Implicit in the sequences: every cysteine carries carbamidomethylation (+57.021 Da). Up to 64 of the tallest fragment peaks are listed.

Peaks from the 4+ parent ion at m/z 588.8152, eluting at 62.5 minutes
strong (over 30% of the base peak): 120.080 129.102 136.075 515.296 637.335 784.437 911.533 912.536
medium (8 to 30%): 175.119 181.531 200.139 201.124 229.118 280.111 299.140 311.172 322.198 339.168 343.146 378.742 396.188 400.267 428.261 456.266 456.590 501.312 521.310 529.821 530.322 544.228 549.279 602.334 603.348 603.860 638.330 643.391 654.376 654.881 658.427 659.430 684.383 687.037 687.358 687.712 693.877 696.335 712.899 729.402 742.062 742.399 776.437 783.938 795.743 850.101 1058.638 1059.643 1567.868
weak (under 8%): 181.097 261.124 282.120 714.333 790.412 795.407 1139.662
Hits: {"DSFKAFAKALGVMDDLKSGVPR": "90%"}
Modifications: none
Elemental formula: C105H170N28O31S
Calculated mass: 2351.2308 Da
Mass error: +0.4 ppm
Intensity explained: 25%
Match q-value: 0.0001
Source protein: Alpha-1,3-mannosyl-glycoprotein 2-beta-N-acetylglucosaminyltransferase (MGAT1, P26572)
Residues: 392-413
Explained peaks: 120.080 -> imm F, 175.119 -> y1, 322.198 -> y6(2+), 378.742 -> y7(2+), 428.261 -> y4, 515.296 -> y5, 637.335 -> y12(2+), 643.391 -> y6, 693.877 -> y13(2+), 696.335 -> b6, 729.402 -> y14(2+), 784.437 -> y15-H2O(2+), 1567.868 -> y15-H2O

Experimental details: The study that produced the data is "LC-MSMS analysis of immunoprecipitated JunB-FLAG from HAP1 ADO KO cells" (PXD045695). The sample comes from Homo sapiens. The study asks whether N-terminal cysteine proteins are acetylated by NatA or oxidised by the oxygen-sensing enzyme ADO. Here, FLAG-tagged JunB was immunoprecipitated from ADO knockout HAP1 cells treated with control siRNA or siRNA against NAA10 or NAA20, with two biological replicates each. The JunB N-terminal acetylation status was then determined by LC-MS/MS. Conditions of this sample: strain: HAP1; material: cells; genotype: ADO knockout, transfected with JUNB-FLAG plasmid; health: chronic myelogenous leukemia derived cell line; treatment: non-targeting control siRNA; dose: 25 nM siRNA; medium: IMDM; extract: JUNB-FLAG immunoprecipitation (Flag-Trap), Arg-C digest. The spectra come from Orbitrap Eclipse, and fragmentation was by HCD.